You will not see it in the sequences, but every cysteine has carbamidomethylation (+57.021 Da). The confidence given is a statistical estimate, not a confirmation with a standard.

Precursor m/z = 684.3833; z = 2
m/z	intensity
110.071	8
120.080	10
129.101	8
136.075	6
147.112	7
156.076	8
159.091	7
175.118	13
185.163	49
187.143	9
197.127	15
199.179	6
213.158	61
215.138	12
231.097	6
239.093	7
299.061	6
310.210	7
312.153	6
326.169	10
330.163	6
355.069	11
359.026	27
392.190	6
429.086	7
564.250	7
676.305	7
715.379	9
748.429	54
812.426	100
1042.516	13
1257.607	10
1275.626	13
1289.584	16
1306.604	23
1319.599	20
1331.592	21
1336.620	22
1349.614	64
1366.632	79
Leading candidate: VLLTEPPM[+15.9949]NPLK, 90%
Mods: oxidation on M8
Elemental formula: C62H106N14O18S
Precursor mass error: -0.7 ppm
Intensity explained: 39%
Bond coverage: 5 of 11
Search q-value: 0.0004
Annotated peaks:
  129.101 y1-H2O
  147.112 y1
  185.163 a2
  213.158 b2
  715.379 y6
  748.429 y7-CH4SO
  812.426 y7
  1042.516 y9

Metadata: Species: Saccharomycopsis capsularis. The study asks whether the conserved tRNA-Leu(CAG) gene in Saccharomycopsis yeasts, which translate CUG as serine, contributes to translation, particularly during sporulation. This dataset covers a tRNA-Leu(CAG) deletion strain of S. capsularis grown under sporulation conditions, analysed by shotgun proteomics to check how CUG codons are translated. Experimental condition: strain: NRRL Y-17639; genotype: tRNA-Leu(CAG) deletion; material: cells; treatment: sporulation condition; medium: YM agar; time: 24 days at 25 °C. Proteolysis was carried out with trypsin. The instrument in this experiment was Q Exactive. Processing: isotope clusters collapsed and converted to charge 1; other peaks left as measured.